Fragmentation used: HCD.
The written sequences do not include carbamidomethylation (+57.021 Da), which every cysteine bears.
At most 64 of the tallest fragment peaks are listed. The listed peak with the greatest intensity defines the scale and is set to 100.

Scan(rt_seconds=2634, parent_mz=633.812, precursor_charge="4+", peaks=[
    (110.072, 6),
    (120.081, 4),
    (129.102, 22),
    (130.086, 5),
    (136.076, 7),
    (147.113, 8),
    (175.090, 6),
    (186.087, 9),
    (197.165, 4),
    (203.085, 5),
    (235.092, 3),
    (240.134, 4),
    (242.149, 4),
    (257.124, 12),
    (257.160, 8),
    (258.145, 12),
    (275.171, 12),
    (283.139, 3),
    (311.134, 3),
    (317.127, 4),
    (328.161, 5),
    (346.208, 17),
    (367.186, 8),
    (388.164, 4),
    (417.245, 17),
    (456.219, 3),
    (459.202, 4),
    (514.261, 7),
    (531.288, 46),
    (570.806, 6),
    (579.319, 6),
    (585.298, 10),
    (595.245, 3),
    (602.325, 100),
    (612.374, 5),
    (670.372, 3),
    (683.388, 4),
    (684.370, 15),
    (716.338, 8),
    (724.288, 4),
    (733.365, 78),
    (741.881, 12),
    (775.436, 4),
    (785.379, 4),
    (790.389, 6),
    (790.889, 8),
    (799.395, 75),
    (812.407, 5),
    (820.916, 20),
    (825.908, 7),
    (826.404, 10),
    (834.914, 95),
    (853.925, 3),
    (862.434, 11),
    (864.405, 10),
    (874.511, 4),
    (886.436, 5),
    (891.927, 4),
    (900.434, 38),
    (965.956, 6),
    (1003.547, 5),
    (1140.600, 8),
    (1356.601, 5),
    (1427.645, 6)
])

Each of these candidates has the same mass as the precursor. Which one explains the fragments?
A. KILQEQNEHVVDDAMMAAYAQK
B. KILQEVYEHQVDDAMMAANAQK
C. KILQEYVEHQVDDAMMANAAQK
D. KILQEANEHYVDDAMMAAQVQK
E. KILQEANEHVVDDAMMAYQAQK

Result: C, KILQEYVEHQVDDAMMANAAQK.

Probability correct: 99%
Ion assignments: 110.072 -> imm H; 129.102 -> y1-H2O; 130.086 -> y1-NH3; 136.076 -> imm Y; 147.113 -> y1; 175.090 -> internal AM-CO; 186.087 -> internal AN; 203.085 -> internal AM; 242.149 -> internal LQ; 257.124 -> internal ANA; 257.160 -> y2-H2O; 258.145 -> y2-NH3; 275.171 -> y2; 317.127 -> internal MAN; 328.161 -> internal ANAA; 346.208 -> y3; 367.186 -> y7^2; 388.164 -> internal MANA; 417.245 -> y4; 514.261 -> y5-NH3; 531.288 -> y5; 570.806 -> b9^2; 585.298 -> y6-NH3; 602.325 -> y6; 612.374 -> b5; 684.370 -> b11^2; 716.338 -> y7-NH3; 733.365 -> y7; 741.881 -> b12^2; 775.436 -> b6; 790.389 -> b13-H2O^2; 790.889 -> b13-NH3^2; 799.395 -> b13^2; 825.908 -> b14-H2O^2; 826.404 -> b14-NH3^2; 834.914 -> b14^2; 864.405 -> y8; 874.511 -> b7; 891.927 -> b15-NH3^2; 900.434 -> b15^2; 965.956 -> b16^2; 1003.547 -> b8; 1140.600 -> b9